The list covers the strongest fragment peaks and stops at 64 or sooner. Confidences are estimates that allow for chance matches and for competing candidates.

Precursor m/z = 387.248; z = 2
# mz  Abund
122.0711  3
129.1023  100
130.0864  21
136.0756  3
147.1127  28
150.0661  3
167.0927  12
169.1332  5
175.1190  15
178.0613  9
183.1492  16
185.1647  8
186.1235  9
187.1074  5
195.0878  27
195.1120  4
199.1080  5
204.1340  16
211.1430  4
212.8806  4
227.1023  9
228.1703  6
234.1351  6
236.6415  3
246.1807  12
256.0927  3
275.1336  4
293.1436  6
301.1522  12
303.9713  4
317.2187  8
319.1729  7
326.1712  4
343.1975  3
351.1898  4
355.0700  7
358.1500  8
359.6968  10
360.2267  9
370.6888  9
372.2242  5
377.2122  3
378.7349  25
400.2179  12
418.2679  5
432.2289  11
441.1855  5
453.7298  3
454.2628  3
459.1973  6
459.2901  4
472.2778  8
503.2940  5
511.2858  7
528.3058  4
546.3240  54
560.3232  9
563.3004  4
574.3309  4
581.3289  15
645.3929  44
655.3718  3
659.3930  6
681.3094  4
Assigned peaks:
m/z 147.1127: y1 +K
m/z 246.1807: y2 +V
m/z 360.2267: y3 +N
m/z 459.2901: y4 +V
m/z 546.3240: y5 +S
m/z 645.3929: y6 +V
m/z 228.1703: b2 +KV
m/z 129.1023: y1-18
m/z 130.0864: y1-17
m/z 343.1975: y3-17
m/z 211.1430: b2-17
m/z 511.2858: b5-17
m/z 378.7349: prec-17^2
m/z 301.1522: internal SVN
m/z 400.2179: internal VSVN
Peptide: KVSVNVK 99%
Mods: none; Calculated mass: 772.4807 Da; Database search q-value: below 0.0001; Source protein: Caveolae-associated protein 1 (CAVIN1, Q6NZI2); Residues: 116-122; Observed mass: 772.481 Da

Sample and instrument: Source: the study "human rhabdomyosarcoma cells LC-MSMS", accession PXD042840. The biological source of the sample is Homo sapiens. Sample details: strain: RD cell line; EV-A71 strain H; material: cells; medium: DMEM with 2% FBS; treatment: EV-A71 infection + Pien Tze Huang; dose: 20 µg/mL Pien Tze Huang; MOI 0.01; time: 24 h. The digesting enzyme was trypsin. MS2 spectra: HCD, acquired on Q Exactive HF.